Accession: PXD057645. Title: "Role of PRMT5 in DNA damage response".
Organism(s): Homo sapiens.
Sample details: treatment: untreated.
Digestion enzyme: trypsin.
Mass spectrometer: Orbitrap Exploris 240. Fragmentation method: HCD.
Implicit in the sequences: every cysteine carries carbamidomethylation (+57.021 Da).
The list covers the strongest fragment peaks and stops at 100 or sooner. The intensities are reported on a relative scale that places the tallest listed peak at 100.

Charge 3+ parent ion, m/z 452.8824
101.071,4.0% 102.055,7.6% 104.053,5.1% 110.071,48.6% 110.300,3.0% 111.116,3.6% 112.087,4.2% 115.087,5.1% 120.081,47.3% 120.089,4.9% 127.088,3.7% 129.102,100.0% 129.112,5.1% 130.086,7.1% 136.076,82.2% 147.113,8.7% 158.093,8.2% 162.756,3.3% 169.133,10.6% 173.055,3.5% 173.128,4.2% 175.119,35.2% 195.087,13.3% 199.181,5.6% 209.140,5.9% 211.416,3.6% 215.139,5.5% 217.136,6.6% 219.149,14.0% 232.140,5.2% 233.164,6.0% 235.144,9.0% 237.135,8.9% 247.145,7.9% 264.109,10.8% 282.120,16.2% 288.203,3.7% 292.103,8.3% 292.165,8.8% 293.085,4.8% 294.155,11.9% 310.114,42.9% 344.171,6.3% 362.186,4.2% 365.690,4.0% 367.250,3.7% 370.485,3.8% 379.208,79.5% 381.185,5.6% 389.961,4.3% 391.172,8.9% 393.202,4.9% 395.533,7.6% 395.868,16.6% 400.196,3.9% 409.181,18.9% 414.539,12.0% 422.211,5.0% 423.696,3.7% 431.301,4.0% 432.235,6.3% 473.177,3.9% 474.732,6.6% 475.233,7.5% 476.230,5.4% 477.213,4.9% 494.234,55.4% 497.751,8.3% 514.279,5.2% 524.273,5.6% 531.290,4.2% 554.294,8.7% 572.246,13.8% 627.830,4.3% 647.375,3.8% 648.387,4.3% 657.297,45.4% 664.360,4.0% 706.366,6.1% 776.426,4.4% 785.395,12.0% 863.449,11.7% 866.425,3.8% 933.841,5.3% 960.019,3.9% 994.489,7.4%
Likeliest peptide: N(deam)GHVYKYDGFR, confident, 98%
Modified residues: deamidation on N1
Formula: C62H85N17O18
Theoretical neutral mass: 1355.6258 Da
Precursor mass error: -0.4 ppm
Matched intensity: 64%
Measured neutral mass: 1355.625 Da
Residues whose order the peaks leave open: G9-F10
Peaks accounted for: 175.119 = y1, 379.208 = y3, 494.234 = y4, 657.297 = y5, 785.395 = y6, 393.202 = y6 2+, 474.732 = y7 2+, 524.273 = y8 2+, 395.533 = y9 3+, 414.539 = y10 3+, 173.055 = b2, 310.114 = b3, 409.181 = b4, 572.246 = b5, 158.093 = y1-NH3, 362.186 = y3-NH3, 476.230 = y4-H2O, 477.213 = y4-NH3, 292.103 = b3-H2O, 293.085 = b3-NH3, 391.172 = b4-H2O, 423.696 = b7-NH3 2+, 282.120 = a3, 381.185 = a4, 195.087 = internal-GH, 209.140 = internal-HV-CO, 237.135 = internal-HV, 292.165 = internal-YK, 294.155 = internal-GHV, 400.196 = internal-HVY, 554.294 = internal-VYKY, 110.071 = immonium H, 112.087 = immonium R-NH3, 120.081 = immonium F, 129.112 = immonium R, 136.076 = immonium Y, 475.233 = y7 2+ isotope